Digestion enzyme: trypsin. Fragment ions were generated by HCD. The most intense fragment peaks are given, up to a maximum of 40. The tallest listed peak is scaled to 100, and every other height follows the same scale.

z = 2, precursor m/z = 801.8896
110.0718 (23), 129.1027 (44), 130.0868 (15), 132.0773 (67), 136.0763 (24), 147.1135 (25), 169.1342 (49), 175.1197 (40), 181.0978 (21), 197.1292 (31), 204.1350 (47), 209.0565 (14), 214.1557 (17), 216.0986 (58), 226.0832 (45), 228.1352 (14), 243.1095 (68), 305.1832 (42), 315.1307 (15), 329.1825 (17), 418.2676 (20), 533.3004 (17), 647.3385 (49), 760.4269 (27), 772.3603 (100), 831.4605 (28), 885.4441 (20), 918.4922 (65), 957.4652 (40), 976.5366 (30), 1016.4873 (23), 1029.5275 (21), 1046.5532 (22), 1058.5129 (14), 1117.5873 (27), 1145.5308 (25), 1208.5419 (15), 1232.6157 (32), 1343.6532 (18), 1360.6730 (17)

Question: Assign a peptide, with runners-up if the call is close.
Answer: NQQDAQSAINDLTGK
Chance of being right: 99%

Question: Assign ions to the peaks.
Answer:
| m/z | ion |
|---|---|
| 243.1095 | b2 |
| 918.4922 | y9 |
| 216.0986 | QS internal |
| 647.3385 | y6 |
| 204.1350 | y2 |
| 226.0832 | b2-NH3 |
| 129.1027 | y1-H2O |
| 305.1832 | y3 |
| 1232.6157 | y12 |
| 831.4605 | y8 |
| 1117.5873 | y11 |
| 760.4269 | y7 |
| 147.1135 | y1 |
| 1046.5532 | y10 |
| 1029.5275 | y10-NH3 |
| 418.2676 | y4 |
| 1343.6532 | y13-NH3 |
| 533.3004 | y5 |
| 1360.6730 | y13 |
| 130.0868 | y1-NH3 |
| 315.1307 | QDA internal |
| 228.1352 | IN internal |

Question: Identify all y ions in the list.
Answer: y1, y2, y3, y4, y5, y6, y7, y8, y9, y10, y11, y12 and y13.

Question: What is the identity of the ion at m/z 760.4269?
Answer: The annotation at m/z 760.4269 is y7, which stands for the last 7 residues (INDLTGK), charge 1+.

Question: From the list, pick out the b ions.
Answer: b2.

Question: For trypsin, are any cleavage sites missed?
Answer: The peptide contains none.